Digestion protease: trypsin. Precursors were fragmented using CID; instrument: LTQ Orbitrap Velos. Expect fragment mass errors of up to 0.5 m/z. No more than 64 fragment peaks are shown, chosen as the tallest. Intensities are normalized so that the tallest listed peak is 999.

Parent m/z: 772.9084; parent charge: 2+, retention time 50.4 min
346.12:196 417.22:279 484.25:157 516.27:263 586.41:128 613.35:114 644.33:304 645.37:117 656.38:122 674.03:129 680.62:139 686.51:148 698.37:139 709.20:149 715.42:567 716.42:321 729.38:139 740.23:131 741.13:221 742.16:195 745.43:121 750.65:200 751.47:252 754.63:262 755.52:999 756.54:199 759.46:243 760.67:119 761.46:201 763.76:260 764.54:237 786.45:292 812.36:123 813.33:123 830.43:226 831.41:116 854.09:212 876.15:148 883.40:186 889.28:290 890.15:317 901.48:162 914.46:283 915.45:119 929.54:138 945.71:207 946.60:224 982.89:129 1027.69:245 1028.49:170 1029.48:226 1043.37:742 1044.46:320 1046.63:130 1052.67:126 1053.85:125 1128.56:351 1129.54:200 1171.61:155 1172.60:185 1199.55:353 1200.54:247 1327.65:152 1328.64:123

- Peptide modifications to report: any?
  No, nothing to report.

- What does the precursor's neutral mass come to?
  First m/z − 1.00728, then × 2: 1543.802 Da.

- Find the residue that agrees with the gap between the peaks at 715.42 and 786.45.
  That is a gap of 71.03, so it matches alanine (A) (residue mass 71.04).

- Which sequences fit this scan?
  GLMTVEQAAQVAQAK
Conf.: 99%
Lower-ranked matches: -

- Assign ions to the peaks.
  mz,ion
346.12,y3
417.22,y4
484.25,b5-H2O
516.27,y5
613.35,b6-H2O or y12-H2O^2
644.33,y6
645.37,y6+i
698.37,y7-NH3
715.42,y7
716.42,y7+i
759.46,b7
763.76,precursor-H2O^2
786.45,y8
812.36,b8-H2O
813.33,b8-NH3
830.43,b8
831.41,b8+i
883.40,b9-H2O
901.48,b9
914.46,y9
915.45,y9+i
1029.48,b10
1043.37,y10
1044.46,y10+i
1128.56,b11
1129.54,b11+i
1171.61,a12
1199.55,b12
1200.54,b12+i
1327.65,b13
1328.64,b13+i

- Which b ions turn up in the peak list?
  b7, b8, b9, b10, b11, b12 and b13.

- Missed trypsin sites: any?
  Zero missed sites.

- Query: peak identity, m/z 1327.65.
  The peak at m/z 1327.65 is assigned to b13, which represents the first 13 residues (GLMTVEQAAQVAQ), charge 1+.

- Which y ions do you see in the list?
  y3, y4, y5, y6, y7, y8, y9 and y10.